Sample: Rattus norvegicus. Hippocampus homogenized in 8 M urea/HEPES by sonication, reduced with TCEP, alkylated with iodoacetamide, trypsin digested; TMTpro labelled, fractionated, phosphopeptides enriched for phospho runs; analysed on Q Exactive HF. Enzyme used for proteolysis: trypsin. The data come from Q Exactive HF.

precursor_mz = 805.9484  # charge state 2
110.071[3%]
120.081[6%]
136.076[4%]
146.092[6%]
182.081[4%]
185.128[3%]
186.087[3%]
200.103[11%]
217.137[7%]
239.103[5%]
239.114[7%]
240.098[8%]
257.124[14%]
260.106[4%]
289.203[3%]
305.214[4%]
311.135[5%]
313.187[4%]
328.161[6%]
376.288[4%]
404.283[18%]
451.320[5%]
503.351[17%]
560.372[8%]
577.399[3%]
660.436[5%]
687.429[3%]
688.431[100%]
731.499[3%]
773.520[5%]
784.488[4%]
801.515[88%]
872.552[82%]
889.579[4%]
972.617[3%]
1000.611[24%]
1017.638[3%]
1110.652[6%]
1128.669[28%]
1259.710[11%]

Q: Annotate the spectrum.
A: immonium Y 136.08 | y1+ 182.08 | internal LA 185.13 | internal GQ 186.09 | internal AQ 200.10 | y2+ 239.10 | internal QQ 257.12 | internal QM 260.11 | tag ion 305.21 | internal QLA 313.19 | internal AQQ 328.16 | a1+ 376.29 | b1+ 404.28 | b2+ 503.35 | b3+ 560.37 | a4+ 660.44 | b4+ 688.43 | a5+ 773.52 | b5-NH3+ 784.49 | b5+ 801.52 | b6+ 872.55 | a7+ 972.62 | b7+ 1000.61 | b8-H2O+ 1110.65 | b8+ 1128.67 | b9+ 1259.71

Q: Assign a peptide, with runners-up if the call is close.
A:
#1 (+304.21)-VVGQLAQQMIGY 99%

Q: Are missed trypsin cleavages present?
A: No.

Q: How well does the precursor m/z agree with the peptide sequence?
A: Calc. m/z 805.9484, error 0.0 ppm.

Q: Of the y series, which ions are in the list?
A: y1 and y2.

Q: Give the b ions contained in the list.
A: b1, b2, b3, b4, b5, b6, b7, b8 and b9.